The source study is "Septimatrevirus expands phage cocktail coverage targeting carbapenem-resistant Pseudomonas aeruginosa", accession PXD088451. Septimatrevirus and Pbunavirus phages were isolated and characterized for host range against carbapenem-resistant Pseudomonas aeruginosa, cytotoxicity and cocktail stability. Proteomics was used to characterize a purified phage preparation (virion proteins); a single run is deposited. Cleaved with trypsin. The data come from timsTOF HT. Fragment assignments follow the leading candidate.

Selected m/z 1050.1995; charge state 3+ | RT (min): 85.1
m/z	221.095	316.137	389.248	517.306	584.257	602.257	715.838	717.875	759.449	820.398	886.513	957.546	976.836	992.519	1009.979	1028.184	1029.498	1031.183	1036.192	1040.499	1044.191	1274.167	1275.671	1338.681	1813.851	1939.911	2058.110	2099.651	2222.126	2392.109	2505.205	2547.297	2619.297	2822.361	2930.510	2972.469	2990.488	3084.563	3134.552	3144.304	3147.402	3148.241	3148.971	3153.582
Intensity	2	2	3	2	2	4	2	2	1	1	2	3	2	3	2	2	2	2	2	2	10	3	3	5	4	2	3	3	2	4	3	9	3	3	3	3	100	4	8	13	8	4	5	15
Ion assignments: y3 at 389.25; y4 at 517.31; y7 at 886.51; y8 at 957.55; y18^2 at 992.52; y20 at 2222.13; y23 at 2547.30; y23^2 at 1274.17; y26 at 2822.36; y28 at 2990.49; y29^3 at 1031.18; b7 at 602.26; b18 at 1813.85; y28-H2O at 2972.47; b7-H2O at 584.26; b20-H2O at 1939.91; parent-H2O^3 at 1044.19
Proposed sequence: GTPAM(ox)GAPDLTHPGAFIYGSSFAQLQQTIR
How sure: 0.90
PTMs: oxidation on M5
Elemental formula: C140H214N38O43S
Matched intensity: 60%
Bond coverage: 11 of 29
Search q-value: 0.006
Order taken from the database: P3-A4, M5-A7, P8-L10, T11-H12, P13-Y18, G19-F22, Q24-Q26, T28-R30